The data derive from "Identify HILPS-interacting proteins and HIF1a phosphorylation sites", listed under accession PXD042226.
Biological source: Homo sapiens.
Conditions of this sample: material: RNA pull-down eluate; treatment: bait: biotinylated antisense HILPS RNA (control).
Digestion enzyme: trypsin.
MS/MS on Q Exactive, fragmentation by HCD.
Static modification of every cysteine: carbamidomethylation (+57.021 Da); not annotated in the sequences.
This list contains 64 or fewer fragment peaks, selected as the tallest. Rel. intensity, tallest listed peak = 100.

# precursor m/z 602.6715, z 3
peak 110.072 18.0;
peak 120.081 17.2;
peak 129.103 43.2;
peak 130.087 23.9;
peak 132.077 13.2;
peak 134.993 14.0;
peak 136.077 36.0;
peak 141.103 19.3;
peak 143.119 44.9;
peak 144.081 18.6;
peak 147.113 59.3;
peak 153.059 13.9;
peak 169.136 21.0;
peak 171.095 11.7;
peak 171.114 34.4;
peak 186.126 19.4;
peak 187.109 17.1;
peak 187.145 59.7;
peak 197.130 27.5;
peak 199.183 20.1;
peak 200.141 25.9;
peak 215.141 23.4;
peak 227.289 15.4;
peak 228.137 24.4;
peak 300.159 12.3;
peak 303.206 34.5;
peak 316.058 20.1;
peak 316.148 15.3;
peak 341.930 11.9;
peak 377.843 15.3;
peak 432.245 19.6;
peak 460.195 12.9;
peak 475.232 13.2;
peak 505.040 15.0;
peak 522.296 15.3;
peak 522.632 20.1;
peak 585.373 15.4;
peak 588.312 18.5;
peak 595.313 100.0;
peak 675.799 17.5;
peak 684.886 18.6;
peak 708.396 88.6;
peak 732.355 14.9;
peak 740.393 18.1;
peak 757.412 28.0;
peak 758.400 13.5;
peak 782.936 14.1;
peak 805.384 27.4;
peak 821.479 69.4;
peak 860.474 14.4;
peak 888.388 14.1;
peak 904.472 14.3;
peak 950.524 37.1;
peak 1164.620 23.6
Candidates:
1. TLLNTVDVELIYEGVK (confident)
Formula: C82H136N18O27
Error: +5.8 ppm
Backbone bonds with an ion: 10 of 15
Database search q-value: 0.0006
Protein match: Acetyl-CoA carboxylase 1 (ACACA, Q13085)
Position in protein: 665-680
Protein's organism: Homo sapiens
Precursor neutral mass: 1804.993 Da
Annotation:
- y1-18, 129.103
- y1-17, 130.087
- immonium Y, 136.077
- y1, 147.113
- a2, 187.145
- b2-18, 197.130
- int. LN-28, 200.141
- b2, 215.141
- int. LN, 228.137
- y3, 303.206
- y4, 432.245
- y5, 595.313
- y6, 708.396
- b7-17, 740.393
- b7, 757.412
- y7, 821.479
- y8, 950.524
- y10, 1164.620